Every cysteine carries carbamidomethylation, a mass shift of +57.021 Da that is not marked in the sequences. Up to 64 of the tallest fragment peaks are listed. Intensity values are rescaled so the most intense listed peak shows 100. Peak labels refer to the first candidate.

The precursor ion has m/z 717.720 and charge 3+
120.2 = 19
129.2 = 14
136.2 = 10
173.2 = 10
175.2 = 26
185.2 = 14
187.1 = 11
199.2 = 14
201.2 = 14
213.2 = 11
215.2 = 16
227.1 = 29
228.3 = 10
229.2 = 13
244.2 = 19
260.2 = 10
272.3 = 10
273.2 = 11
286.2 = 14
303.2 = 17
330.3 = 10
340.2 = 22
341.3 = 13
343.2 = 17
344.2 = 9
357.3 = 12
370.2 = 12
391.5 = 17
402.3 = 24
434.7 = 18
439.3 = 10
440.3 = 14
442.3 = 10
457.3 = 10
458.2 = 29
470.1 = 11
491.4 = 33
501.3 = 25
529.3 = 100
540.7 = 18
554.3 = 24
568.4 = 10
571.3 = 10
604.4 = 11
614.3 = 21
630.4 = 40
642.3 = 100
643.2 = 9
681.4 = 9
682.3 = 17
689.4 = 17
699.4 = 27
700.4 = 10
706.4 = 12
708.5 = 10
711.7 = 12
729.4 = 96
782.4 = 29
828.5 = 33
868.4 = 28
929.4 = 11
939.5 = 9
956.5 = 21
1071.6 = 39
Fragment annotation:
175.2	y1
273.2	b2
303.2	y2
330.3	b3
402.3	y3
458.2	b4
491.4	b9^2
501.3	y4
529.3	b5
540.7	b10^2
614.3	a6
630.4	y5
642.3	b6 or y11^2
729.4	y6
828.5	y7
868.4	b8
939.5	y8-NH3
956.5	y8
1071.6	y9
Sequences that fit:
* (+26.02)-VM(+15.99)GQALPELVDQVVEVVQR, probable
Modified residues: an acetaldehyde adduct on the N-terminus and oxidation on M2; Monoisotopic mass: 2150.1405 Da; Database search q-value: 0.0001; Observed mass: 2150.138 Da

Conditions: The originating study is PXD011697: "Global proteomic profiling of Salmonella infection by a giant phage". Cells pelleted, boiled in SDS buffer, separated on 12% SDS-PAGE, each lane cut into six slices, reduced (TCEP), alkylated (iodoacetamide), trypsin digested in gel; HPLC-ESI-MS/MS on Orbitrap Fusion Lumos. Conditions of this sample: organism: Salmonella enterica serovar Typhimurium; material: cells; medium: M9CA medium with glucose. Proteins were cut into peptides with trypsin. Mass spectrometer used: Orbitrap Fusion Lumos. MS2 resolution: low (0.5 m/z tolerance).